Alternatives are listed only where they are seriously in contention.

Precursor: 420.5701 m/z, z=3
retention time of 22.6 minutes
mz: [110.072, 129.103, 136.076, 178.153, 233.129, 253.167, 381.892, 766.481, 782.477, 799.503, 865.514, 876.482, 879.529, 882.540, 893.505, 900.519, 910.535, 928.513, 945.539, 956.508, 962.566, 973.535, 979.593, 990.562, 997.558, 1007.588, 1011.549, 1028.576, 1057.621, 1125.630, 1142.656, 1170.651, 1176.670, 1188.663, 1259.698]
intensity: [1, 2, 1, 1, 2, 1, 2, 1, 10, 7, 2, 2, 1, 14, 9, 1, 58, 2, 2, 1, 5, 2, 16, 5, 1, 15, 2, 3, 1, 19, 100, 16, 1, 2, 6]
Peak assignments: b6 782.477; b7 +Q 910.535; b8 +P 1007.588; b9 +Y 1170.651; b2-NH3 253.167; b7-NH3 893.505; b8-NH3 990.562; a7 882.540; a8 979.593; a9 1142.656; precursor 1259.698; immonium Y 136.076
Putative IDs: {"LRKNNRQPYA": "probable, 90%"}
Explained intensity: 80% | Cleavages seen: 4 of 9 | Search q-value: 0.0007 | Source protein: Large ribosomal subunit protein uL4 (RPL4, P36578) | Location: 44-53 | Residues the ladder does not order: L1-R6

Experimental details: The analysed material came from Homo sapiens. Conditions of this sample: strain: ECN90 beta-cell line; material: pancreatic beta cells; treatment: interferon-alpha; fraction: odd HPLC fractions pool. The spectra come from peptides that were not subjected to protease digestion. Analysis was carried out on Q Exactive HF.